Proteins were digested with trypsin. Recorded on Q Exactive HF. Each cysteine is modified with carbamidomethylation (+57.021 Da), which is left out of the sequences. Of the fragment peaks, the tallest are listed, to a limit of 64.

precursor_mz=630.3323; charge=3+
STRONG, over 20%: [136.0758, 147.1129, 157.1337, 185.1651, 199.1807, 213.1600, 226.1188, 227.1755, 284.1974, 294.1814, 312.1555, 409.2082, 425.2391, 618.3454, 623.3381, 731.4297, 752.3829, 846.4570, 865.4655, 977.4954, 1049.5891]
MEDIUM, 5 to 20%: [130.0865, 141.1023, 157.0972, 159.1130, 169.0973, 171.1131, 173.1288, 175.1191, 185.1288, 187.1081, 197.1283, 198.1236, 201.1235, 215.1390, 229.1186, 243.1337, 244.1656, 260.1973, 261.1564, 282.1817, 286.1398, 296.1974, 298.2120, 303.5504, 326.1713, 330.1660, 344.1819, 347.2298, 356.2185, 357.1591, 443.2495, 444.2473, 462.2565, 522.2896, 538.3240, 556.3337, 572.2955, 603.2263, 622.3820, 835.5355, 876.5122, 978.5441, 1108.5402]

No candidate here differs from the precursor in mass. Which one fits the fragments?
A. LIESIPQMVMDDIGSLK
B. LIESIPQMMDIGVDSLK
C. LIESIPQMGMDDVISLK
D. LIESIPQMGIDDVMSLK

B. Counting the matched b and y ions gives 9 for A, 13 for B, 9 for C and 9 for D.

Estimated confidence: 0.99
Identified fragments: a2 at 199.1807 | y6 at 618.3454 | b2 at 227.1755 | y8 at 846.4570 | b4-H2O at 425.2391 | y7 at 731.4297 | y1 at 147.1129 | y9 at 977.4954 | int IES-H2O at 312.1555 | y4 at 462.2565 | b5-H2O at 538.3240 | y3 at 347.2298 | b4 at 443.2495 | int IES at 330.1660 | y1-NH3 at 130.0865 | int PQMMD at 603.2263 | y10 at 1108.5402 | int PQM at 357.1591 | b3 at 356.2185 | int DIG at 286.1398 | y4-H2O at 444.2473 | b5 at 556.3337 | y2 at 260.1973